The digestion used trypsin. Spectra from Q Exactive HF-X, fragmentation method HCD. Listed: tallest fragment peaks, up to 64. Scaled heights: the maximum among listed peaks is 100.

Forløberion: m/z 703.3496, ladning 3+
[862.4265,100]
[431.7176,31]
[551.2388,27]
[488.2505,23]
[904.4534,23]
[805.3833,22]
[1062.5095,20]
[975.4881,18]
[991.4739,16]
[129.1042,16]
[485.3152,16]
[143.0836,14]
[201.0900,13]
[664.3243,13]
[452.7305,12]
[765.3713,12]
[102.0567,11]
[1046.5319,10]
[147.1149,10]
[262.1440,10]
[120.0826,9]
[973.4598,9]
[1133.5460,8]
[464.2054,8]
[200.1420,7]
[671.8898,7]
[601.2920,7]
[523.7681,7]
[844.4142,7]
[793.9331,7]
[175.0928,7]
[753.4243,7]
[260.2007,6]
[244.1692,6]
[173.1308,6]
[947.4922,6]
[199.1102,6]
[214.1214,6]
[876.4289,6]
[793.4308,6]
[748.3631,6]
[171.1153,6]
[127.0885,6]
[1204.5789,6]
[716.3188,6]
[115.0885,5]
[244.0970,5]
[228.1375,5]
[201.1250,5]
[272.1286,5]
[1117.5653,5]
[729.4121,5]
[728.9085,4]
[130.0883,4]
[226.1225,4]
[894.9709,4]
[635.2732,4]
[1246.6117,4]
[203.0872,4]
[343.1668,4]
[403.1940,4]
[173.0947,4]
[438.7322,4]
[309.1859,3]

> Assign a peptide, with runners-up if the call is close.
DDKFELGVAAAEPTISSDDK (99%)

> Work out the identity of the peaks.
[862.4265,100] y8+
[431.7176,31] y8++
[551.2388,27] y5+
[488.2505,23] b9++
[904.4534,23] b8+
[805.3833,22] b7+
[1062.5095,20] y10+
[975.4881,18] b9+
[991.4739,16] y9+
[129.1042,16] y1-H2O+
[485.3152,16] ?
[143.0836,14] internal AA
[201.0900,13] internal AE
[664.3243,13] y6+
[452.7305,12] b8++
[765.3713,12] y7+
[102.0567,11] E immonium
[1046.5319,10] b10+
[147.1149,10] y1+
[262.1440,10] y2+
[120.0826,9] F immonium
[973.4598,9] y9-H2O+
[1133.5460,8] y11+
[464.2054,8] y4+
[200.1420,7] ?
[671.8898,7] ?
[601.2920,7] internal PTISSD
[523.7681,7] b10++
[844.4142,7] y8-H2O+
[793.9331,7] ?
[175.0928,7] ?
[753.4243,7] ?
[260.2007,6] ?
[244.1692,6] ?
[173.1308,6] internal IS-CO
[947.4922,6] a9+
[199.1102,6] internal PT
[214.1214,6] internal AAA
[876.4289,6] ?
[793.4308,6] ?
[748.3631,6] b6+
[171.1153,6] internal LG
[127.0885,6] ?
[1204.5789,6] y12+
[716.3188,6] ?
[115.0885,5] internal AA-CO
[244.0970,5] ?
[228.1375,5] internal GVA
[201.1250,5] internal IS
[272.1286,5] internal AAE
[1117.5653,5] b11+
[729.4121,5] ?
[728.9085,4] ?
[130.0883,4] y1-NH3+
[226.1225,4] ?
[894.9709,4] ?
[635.2732,4] b5+
[1246.6117,4] b12+
[203.0872,4] ?
[343.1668,4] internal AAAE
[403.1940,4] b7++
[173.0947,4] internal AE-CO
[438.7322,4] ?
[309.1859,3] ?

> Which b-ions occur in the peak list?
b5, b6, b7, b8, b9, b10, b11 and b12.

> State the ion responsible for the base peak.
m/z 862.4265 is identified as y8+, representing the last 8 residues (PTISSDDK), charge 1+.